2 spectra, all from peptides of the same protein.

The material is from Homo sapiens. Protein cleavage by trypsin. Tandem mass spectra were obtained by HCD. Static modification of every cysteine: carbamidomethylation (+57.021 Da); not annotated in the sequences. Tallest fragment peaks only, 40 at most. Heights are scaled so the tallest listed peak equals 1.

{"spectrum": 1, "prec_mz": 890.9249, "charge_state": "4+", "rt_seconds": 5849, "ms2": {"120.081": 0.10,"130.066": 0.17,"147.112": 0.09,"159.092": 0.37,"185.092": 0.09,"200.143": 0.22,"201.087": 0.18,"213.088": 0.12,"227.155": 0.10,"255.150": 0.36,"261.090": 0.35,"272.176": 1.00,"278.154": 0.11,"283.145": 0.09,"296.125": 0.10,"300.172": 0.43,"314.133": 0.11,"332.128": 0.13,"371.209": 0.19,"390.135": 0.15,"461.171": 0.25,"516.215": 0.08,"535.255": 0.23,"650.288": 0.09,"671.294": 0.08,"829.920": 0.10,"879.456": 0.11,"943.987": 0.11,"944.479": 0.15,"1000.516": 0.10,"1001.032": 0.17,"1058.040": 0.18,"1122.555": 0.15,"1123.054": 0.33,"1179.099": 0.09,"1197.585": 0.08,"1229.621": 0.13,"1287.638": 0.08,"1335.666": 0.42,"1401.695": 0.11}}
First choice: WLAEMEMPDTLEDLEVVQHRFDILDQEMK - very strong, 99%
Fragment assignments: 120.081 is immonium F, 147.112 is y1, 159.092 is immonium W, 185.092 is int. PD-CO, 201.087 is int. AE, 213.088 is int. PD, 261.090 is int. EM, 272.176 is a2, 278.154 is y2, 296.125 is int. PDT-H2O, 300.172 is b2, 314.133 is int. PDT, 332.128 is int. AEM, 371.209 is b3, 390.135 is int. EME, 461.171 is int. AEME, 535.255 is y4, 650.288 is y5, 671.294 is int. PDTLED, 829.920 is y13 2+, 879.456 is y14 2+, 943.987 is y15 2+, 1000.516 is y16 2+, 1058.040 is y17 2+, 1122.555 is y18 2+, 1123.054 is y18 2+ isotope, 1179.099 is y19 2+, 1229.621 is y20 2+, 1335.666 is y22 2+

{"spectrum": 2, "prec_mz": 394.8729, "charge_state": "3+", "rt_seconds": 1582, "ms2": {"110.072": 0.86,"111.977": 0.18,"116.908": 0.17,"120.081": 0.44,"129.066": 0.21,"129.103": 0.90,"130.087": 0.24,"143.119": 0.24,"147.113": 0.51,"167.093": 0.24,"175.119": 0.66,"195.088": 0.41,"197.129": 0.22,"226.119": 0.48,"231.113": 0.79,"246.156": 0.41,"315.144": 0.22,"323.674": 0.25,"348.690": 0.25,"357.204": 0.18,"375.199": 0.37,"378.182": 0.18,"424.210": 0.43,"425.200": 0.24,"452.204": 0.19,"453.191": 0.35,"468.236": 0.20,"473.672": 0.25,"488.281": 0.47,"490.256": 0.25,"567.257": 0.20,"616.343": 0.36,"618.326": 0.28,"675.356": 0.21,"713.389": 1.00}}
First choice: QFGHPQIEAR - very strong, 99%
Fragment assignments: 110.072 is immonium H, 120.081 is immonium F, 167.093 is int. GH-CO, 175.119 is y1, 195.088 is int. GH, 226.119 is int. PQ, 246.156 is y2, 315.144 is b3-H2O, 348.690 is y6-NH3 2+, 357.204 is y6 2+, 375.199 is y3, 452.204 is b4-H2O, 453.191 is b4-NH3, 488.281 is y4, 567.257 is b5, 616.343 is y5, 713.389 is y6

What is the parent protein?
Spectrin beta chain, erythrocytic (SPTB, P11277).